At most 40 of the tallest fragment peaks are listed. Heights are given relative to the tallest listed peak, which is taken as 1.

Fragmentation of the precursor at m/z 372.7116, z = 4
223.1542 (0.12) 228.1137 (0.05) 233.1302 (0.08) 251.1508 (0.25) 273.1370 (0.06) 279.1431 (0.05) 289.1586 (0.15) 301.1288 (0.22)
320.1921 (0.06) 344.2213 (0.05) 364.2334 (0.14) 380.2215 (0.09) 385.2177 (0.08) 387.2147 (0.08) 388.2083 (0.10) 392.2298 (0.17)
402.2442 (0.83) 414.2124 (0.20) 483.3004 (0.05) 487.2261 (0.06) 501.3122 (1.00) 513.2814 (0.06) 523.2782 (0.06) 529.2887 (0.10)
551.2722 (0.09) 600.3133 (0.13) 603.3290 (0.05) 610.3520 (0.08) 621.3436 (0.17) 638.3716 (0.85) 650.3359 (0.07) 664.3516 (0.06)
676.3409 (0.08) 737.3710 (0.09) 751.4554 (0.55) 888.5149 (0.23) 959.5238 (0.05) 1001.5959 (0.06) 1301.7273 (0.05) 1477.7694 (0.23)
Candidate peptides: {"SVYHLHIHVLGGR": "possible, 50%", "SVYHIHLHVLGGR": "possible, 50%"}
Measured neutral mass: 1486.817 Da
What each peak is (best match):
m/z 289.1586: y(3)
m/z 402.2442: y(4)
m/z 501.3122: y(5)
m/z 638.3716: y(6)
m/z 751.4554: y(7)
m/z 888.5149: y(8)
m/z 1001.5959: y(9)
m/z 380.2215: y(10)+++
m/z 1301.7273: y(11)
m/z 487.2261: b(4)
m/z 600.3133: b(5)
m/z 737.3710: b(6)
m/z 385.2177: y(4)-NH3
m/z 621.3436: y(6)-NH3
m/z 223.1542: internal HL-CO
m/z 251.1508: internal HL
m/z 301.1288: internal YH
m/z 364.2334: internal LHI
m/z 388.2083: internal HLH
m/z 414.2124: internal YHL
m/z 513.2814: internal VYHL
m/z 551.2722: internal YHLH

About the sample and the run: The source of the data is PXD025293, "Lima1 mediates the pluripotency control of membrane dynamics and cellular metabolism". The sample under study is from Mus musculus. Experimental condition: treatment: proximity-dependent biotinylation of Lima1 interactors; extract: anti-biotin antibody enrichment of biotinylated peptides. The proteins were cleaved with trypsin. Source instrument: timsTOF Pro. The peak lists were processed by MaxQuant, which moves fragments of known charge to their 1+ m/z.